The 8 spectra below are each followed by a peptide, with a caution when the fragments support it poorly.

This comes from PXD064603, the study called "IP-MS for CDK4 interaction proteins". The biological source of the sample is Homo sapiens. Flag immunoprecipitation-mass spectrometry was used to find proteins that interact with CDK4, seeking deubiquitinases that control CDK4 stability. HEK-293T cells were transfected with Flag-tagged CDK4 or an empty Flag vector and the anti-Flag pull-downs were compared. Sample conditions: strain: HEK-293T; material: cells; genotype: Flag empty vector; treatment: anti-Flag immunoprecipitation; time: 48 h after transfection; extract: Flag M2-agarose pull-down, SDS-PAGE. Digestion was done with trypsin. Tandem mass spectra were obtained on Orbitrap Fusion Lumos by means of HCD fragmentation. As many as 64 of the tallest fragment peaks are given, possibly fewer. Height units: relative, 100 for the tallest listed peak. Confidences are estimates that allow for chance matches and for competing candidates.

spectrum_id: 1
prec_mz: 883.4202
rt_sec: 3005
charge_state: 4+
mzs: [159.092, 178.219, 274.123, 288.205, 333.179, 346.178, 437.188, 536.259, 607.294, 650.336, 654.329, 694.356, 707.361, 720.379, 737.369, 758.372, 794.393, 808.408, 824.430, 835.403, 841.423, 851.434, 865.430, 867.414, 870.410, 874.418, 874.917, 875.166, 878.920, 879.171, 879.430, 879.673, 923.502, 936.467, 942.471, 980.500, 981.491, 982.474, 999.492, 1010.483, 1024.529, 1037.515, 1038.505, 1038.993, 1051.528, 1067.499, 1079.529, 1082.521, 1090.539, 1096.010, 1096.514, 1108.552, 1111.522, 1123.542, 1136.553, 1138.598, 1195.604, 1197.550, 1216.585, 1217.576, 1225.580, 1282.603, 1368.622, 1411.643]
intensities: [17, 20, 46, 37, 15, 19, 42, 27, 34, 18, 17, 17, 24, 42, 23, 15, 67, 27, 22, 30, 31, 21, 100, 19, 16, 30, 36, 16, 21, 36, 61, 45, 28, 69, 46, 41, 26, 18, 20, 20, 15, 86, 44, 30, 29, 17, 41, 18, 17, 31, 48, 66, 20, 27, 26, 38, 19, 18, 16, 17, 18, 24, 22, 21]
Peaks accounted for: none made
Best candidate: not identified
Measured neutral mass: 3529.652 Da

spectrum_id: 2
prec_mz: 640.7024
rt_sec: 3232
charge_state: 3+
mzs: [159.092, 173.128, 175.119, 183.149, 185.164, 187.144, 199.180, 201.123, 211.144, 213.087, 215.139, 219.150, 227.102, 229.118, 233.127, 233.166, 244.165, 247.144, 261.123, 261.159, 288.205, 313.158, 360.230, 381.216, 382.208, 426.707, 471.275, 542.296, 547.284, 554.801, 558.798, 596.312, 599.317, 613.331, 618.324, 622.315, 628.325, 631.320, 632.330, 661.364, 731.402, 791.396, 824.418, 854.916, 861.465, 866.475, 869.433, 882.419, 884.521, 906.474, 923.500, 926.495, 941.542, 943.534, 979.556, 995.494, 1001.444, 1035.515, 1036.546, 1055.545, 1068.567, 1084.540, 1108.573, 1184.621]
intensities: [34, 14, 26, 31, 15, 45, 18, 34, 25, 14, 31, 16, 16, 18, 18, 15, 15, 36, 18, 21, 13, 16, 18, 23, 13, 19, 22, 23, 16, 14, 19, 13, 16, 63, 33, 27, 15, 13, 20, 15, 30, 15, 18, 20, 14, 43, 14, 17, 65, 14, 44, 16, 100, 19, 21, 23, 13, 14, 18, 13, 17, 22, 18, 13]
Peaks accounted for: 175.119 y1, 547.284 y4, 618.324 y5, 731.402 y6, 941.542 y8, 471.275 y8^2, 542.296 b6, 866.475 b9, 979.556 b10, 622.315 b7-NH3, 382.208 int. GPLN
Best candidate: KEGGLGPLNIPLLAD(+57.02)VTR
Confidence: 40%
Alternatives: nothing close
Measured neutral mass: 1919.085 Da

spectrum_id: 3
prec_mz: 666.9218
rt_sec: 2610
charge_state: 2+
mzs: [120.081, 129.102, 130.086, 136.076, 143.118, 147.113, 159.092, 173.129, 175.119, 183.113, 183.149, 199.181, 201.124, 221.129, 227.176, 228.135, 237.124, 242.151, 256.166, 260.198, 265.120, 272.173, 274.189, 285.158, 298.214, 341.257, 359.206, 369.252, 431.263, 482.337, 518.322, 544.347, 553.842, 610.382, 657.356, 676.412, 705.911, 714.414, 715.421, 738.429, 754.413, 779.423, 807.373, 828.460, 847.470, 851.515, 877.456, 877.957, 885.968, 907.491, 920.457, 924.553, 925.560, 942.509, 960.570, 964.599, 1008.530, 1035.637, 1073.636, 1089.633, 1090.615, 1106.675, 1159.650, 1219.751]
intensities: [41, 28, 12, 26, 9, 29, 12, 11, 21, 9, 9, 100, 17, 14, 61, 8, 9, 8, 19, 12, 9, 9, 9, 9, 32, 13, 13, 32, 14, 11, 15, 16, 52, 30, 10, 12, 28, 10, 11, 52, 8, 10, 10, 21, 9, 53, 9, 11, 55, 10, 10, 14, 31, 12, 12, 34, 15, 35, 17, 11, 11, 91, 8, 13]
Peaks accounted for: 147.113 y1, 260.198 y2, 431.263 y4, 544.347 y5, 738.429 y6, 851.515 y7, 964.599 y8, 1035.637 y9, 518.322 y9^2, 1106.675 y10, 553.842 y10^2, 1219.751 y11, 610.382 y11^2, 227.176 b2, 298.214 b3, 369.252 b4, 482.337 b5, 129.102 y1-H2O, 130.086 y1-NH3, 199.181 a2, 341.257 a4, 228.135 int. NL, 256.166 int. LAA, 285.158 int. LGN
Best candidate: ILAAILH(+57.02)LGNLK
Confidence: 90%
Alternatives: nothing close
Chemical formula: C62H109N17O15 | Mass error: +0.1 ppm | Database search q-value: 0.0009 | Measured neutral mass: 1331.829 Da

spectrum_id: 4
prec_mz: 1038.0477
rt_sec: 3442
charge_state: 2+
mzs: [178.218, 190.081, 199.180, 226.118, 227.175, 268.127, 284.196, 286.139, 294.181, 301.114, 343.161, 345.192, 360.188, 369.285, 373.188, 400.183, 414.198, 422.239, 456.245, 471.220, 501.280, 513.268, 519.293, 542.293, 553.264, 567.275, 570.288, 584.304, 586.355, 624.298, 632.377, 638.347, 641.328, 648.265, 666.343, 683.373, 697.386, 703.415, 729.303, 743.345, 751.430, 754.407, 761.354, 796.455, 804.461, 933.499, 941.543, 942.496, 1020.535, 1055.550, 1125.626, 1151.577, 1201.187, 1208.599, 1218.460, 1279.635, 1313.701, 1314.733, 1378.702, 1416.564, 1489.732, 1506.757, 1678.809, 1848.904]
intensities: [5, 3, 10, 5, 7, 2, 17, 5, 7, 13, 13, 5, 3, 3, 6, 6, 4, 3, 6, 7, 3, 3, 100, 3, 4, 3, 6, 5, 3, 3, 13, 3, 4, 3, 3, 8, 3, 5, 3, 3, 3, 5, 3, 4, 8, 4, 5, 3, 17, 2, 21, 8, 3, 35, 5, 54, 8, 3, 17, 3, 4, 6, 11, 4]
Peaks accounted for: 294.181 y2, 422.239 y4, 519.293 y5, 632.377 y6, 703.415 y7, 804.461 y8, 933.499 y9, 1020.535 y10, 1151.577 y11, 1208.599 y12, 1279.635 y13, 1378.702 y14, 1506.757 y15, 1678.809 y16, 1848.904 y18, 227.175 b2, 284.196 b3, 697.386 b6, 796.455 b7, 1055.550 b10, 1489.732 y15-NH3, 199.180 a2, 226.118 int. PGA, 286.139 int. LD(+57.02), 301.114 int. D(+57.02)Q, 343.161 int. GLD(+57.02), 373.188 int. PGAF, 400.183 int. D(+57.02)QV, 414.198 int. LD(+57.02)Q, 456.245 int. IGLD(+57.02), 471.220 int. GLD(+57.02)Q, 513.268 int. LD(+57.02)QV
Best candidate: IIGLD(+57.02)QVAGMSETALPGAFK
Confidence: 90%
Alternatives: nothing close
Chemical formula: C92H151N23O29S | Mass error: +1.9 ppm | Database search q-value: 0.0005 | Measured neutral mass: 2074.081 Da

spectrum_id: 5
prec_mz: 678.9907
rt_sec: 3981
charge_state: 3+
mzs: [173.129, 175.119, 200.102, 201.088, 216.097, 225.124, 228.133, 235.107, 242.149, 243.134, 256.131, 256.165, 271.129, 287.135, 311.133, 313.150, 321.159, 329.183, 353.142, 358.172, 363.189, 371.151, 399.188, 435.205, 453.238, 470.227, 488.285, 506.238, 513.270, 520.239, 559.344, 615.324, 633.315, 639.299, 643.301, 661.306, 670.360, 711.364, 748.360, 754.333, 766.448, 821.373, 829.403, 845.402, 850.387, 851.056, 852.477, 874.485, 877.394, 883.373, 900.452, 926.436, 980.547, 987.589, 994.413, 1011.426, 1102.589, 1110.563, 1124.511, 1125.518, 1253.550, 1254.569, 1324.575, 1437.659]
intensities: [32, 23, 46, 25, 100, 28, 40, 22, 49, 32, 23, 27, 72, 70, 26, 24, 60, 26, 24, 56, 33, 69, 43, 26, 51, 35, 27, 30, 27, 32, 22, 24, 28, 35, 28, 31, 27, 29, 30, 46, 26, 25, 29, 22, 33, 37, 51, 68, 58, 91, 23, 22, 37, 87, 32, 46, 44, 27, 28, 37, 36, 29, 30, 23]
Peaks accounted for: 363.189 y3, 639.299 y5, 754.333 y6, 883.373 y7, 1011.426 y8, 1124.511 y9, 1253.550 y10, 1324.575 y11, 1437.659 y12, 271.129 b2, 399.188 b3, 470.227 b4, 711.364 b6, 994.413 y8-NH3, 243.134 a2, 1125.518 y9+i
Best candidate: (+27.99)-ELQAQIAELQEDFESEK
Confidence: 85%
Alternatives: nothing close
Chemical formula: C87H135N21O35 | Mass error: +3.6 ppm | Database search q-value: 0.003 | Measured neutral mass: 2033.950 Da

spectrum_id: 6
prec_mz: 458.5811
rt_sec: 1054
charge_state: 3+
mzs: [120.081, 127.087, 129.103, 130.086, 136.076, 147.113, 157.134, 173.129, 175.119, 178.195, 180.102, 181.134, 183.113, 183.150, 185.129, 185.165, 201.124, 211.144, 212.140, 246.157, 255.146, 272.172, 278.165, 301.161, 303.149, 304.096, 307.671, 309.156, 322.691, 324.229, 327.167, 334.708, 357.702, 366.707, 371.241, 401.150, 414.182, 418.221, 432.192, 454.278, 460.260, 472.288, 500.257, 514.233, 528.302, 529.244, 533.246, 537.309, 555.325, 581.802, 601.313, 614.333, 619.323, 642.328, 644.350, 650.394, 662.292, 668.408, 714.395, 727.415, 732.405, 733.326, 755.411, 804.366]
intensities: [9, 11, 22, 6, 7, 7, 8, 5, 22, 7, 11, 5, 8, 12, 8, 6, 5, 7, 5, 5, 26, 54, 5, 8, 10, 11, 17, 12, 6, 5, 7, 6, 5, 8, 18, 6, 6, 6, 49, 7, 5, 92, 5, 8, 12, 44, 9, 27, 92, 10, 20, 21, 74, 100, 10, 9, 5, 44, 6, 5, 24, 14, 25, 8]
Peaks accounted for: 175.119 y1, 272.172 y2, 371.241 y3, 472.288 y4, 619.323 y5, 732.405 y6, 366.707 y6^2, 303.149 b2, 432.192 b3, 529.244 b4, 642.328 b5, 755.411 b6, 255.146 y2-NH3, 454.278 y4-H2O, 555.325 y5-CH4SO, 601.313 y5-H2O, 301.161 y5-H2O^2, 668.408 y6-CH4SO, 714.395 y6-H2O, 334.708 y6-CH4SO^2, 357.702 y6-H2O^2, 414.182 b3-H2O, 614.333 a5, 727.415 a6, 173.129 int. TV-CO, 183.113 int. TV-H2O, 183.150 int. PI-CO, 201.124 int. TV, 211.144 int. PI, 304.096 int. C(+71.04)E, 324.229 int. PII, 401.150 int. C(+71.04)EP, 514.233 int. C(+71.04)EPI
Best candidate: KC(+71.04)EPIIM(+15.99)TVPR
Confidence: 75%
Alternatives: nothing close
Measured neutral mass: 1372.721 Da

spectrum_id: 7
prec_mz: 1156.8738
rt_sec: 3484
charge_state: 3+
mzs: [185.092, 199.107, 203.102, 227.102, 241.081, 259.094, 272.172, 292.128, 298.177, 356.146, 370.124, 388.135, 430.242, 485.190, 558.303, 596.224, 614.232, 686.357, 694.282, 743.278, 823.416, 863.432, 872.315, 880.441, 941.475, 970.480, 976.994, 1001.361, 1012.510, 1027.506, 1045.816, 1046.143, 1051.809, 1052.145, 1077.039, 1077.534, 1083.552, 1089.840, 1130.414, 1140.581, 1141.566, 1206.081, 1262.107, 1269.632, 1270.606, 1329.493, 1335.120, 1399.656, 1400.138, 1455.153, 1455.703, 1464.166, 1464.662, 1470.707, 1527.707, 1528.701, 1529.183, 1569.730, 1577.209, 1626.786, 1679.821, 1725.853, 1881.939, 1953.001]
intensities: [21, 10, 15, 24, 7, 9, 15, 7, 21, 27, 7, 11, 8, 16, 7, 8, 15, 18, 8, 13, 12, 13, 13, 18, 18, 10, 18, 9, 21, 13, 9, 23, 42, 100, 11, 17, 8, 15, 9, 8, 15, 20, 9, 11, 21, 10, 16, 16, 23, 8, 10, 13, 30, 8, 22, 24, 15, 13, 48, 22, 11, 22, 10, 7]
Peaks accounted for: 272.172 y2, 430.242 y4, 558.303 y5, 686.357 y6, 880.441 y7, 1027.506 y8, 1140.581 y9, 1269.632 y10, 1527.707 y12, 1626.786 y13, 1725.853 y14, 863.432 y14^2, 1881.939 y16, 941.475 y16^2, 1953.001 y17, 976.994 y17^2, 1012.510 y18^2, 1077.039 y19^2, 1141.566 y20^2, 1206.081 y21^2, 1270.606 y22^2, 1335.120 y23^2, 1399.656 y24^2, 1464.166 y25^2, 1528.701 y26^2, 1577.209 y27^2, 1051.809 y27^3, 203.102 b2, 1455.153 y25-H2O^2, 185.092 b2-H2O, 298.177 b3-H2O, 199.107 int. TP, 227.102 int. PE, 241.081 int. EE-H2O, 259.094 int. EE, 356.146 int. PEE, 370.124 int. EEE-H2O, 388.135 int. EEE, 485.190 int. PEEE, 614.232 int. PEEEE, 743.278 int. PEEEEE, 1052.145 y27^3+i, 1077.534 y19^2+i, 1464.662 y25^2+i
Best candidate: TTIPEEEEEEEEAAGVVVEEELFH(+57.02)QQGTPR
Confidence: 65%
Alternatives: TTIPEEEEEEEEAAGVVVEEE(+57.02)LFHQQGTPR (confidence 5%)
The peaks do not settle the modification site.
Measured neutral mass: 3467.600 Da

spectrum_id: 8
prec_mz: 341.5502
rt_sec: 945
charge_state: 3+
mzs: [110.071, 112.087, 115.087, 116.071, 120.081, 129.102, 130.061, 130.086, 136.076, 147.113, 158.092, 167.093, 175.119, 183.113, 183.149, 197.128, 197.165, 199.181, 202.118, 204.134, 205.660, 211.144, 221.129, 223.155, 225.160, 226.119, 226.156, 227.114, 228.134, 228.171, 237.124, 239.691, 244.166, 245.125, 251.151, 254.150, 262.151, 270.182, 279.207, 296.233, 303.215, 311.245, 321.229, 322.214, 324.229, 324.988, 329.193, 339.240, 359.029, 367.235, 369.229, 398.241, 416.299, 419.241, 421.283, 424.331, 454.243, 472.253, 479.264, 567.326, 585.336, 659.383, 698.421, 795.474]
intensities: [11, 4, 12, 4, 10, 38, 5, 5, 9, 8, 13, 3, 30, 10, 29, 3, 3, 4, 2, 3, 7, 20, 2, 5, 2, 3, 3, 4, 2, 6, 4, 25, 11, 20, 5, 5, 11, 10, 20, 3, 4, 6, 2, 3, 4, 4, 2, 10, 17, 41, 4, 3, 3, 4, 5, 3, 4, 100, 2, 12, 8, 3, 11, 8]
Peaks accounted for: 175.119 y1, 262.151 y2, 472.253 y4, 585.336 y5, 698.421 y6, 795.474 y7, 398.241 y7^2, 228.171 b2, 158.092 y1-NH3, 245.125 y2-NH3, 454.243 y4-H2O, 567.326 y5-H2O, 211.144 b2-NH3, 421.283 b4-NH3, 324.229 int. PLL, 339.240 int. KPL, 112.087 immonium R-NH3
Best candidate: VKPLLQ(-17.03)VSR
Confidence: 70%
Alternatives: nothing close
Measured neutral mass: 1021.629 Da